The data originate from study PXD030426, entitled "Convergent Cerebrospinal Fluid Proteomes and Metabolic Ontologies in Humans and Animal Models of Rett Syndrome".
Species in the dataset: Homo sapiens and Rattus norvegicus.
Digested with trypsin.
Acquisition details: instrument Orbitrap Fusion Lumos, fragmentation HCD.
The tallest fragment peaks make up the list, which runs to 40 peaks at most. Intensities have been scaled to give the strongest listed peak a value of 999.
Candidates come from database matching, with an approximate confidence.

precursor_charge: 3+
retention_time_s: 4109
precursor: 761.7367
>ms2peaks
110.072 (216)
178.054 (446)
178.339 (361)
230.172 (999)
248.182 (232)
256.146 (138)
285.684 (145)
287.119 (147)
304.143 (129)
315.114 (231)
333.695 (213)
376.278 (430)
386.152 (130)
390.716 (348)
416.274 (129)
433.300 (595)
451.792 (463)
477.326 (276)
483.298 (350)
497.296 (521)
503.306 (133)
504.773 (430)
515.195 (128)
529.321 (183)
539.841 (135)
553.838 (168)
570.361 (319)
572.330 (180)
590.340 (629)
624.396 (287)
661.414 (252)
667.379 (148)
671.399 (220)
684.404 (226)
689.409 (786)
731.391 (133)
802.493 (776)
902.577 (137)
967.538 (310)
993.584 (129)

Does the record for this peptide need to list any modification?
Yes. The peptide carries the following: a TMT 6/10/11-plex tag on the N-terminus, carbamidomethylation on C9 and a TMT 6/10/11-plex tag on K17.

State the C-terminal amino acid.
Lysine, symbol K.

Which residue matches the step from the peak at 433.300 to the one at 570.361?
Spacing 137.061 -> histidine (H), residue mass 137.059.

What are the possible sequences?
[TMT6plex]-SVSSVLPGC[Carbamidomethyl]AEPWNHGK[TMT6plex] - 0.99

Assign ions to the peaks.
cleaved tag (230.17) | b5 (689.41) | b6 (802.49) | b4 (590.34) | y2 (433.30) | y1 (376.28) | y3 (570.36) | y6 (967.54) | a5 (661.41) | int. PGC[Carbamidomethyl] (315.11) | y4 (684.40) | b5-H2O (671.40) | Imm-H (110.07) | b4-H2O (572.33) | y4-NH3 (667.38) | y3++ (285.68) | b3 (503.31) | int. PGC[Carbamidomethyl]A (386.15) | b2 (416.27) | int. PGC[Carbamidomethyl]AE (515.20)

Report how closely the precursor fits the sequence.
Against the calculated m/z of 761.7367, the error is 0.0 ppm.

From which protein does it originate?
Immunoglobulin heavy constant alpha 1 (IGHA1, P01876, Homo sapiens), residues 184 to 200.

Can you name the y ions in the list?
y1, y2, y3, y4 and y6.

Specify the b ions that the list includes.
b2, b3, b4, b5 and b6.